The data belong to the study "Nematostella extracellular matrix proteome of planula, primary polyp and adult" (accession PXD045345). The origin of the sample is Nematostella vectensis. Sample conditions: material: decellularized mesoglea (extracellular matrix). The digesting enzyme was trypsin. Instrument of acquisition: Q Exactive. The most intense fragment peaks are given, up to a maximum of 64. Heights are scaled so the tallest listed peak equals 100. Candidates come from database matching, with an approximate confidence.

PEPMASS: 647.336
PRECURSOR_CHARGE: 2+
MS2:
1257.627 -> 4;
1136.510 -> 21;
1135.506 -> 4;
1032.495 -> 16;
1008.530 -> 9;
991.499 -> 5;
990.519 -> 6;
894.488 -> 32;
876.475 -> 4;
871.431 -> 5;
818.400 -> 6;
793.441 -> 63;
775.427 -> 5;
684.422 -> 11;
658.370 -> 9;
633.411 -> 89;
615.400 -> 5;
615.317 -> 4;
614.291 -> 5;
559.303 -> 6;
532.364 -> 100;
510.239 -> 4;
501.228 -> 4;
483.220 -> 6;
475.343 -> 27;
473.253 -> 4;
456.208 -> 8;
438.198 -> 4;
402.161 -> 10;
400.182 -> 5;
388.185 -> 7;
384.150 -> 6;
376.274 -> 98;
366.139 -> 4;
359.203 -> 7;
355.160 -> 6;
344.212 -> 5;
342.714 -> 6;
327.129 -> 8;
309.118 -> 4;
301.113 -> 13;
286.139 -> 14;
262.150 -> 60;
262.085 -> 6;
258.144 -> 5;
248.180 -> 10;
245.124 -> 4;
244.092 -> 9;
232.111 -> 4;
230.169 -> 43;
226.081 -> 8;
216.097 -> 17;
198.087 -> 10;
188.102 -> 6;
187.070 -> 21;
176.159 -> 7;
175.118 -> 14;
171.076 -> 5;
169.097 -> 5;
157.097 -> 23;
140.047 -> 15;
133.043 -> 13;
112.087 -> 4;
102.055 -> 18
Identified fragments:
* 102.06 = imm. E
* 133.04 = imm. C(cam)
* 157.10 = b2
* 187.07 = internal GE
* 188.10 = internal NT-CO
* 198.09 = internal NT-H2O
* 216.10 = internal NT
* 226.08 = internal EN-H2O
* 230.17 = whole tag
* 244.09 = internal EN
* 258.14 = a3
* 262.09 = internal TC[+57.0215]
* 286.14 = b3
* 301.11 = internal GEN
* 376.27 = y1
* 400.18 = b4
* 402.16 = internal GENT
* 475.34 = y2
* 483.22 = b5-H2O
* 501.23 = b5
* 532.36 = y3
* 615.40 = y4-H2O
* 633.41 = y4
* 775.43 = y5-H2O
* 793.44 = y5
* 876.48 = y6-H2O
* 894.49 = y6
* 990.52 = y7-H2O
* 991.50 = y7-NH3
* 1008.53 = y7
Plausible peptides: {"VGENTC[+57.0215]TGVK[+229.1629]": "99%"}
Mods: carbamidomethylation on C6 and a TMT 6/10/11-plex tag on K10; Chemical formula: C50[13C]4H93N14[15N]O19S; Theoretical neutral mass: 1292.6597 Da; Backbone bonds with an ion: 8 of 9; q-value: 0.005; Measured neutral mass: 1292.657 Da; Residues the ladder does not order: V1-G2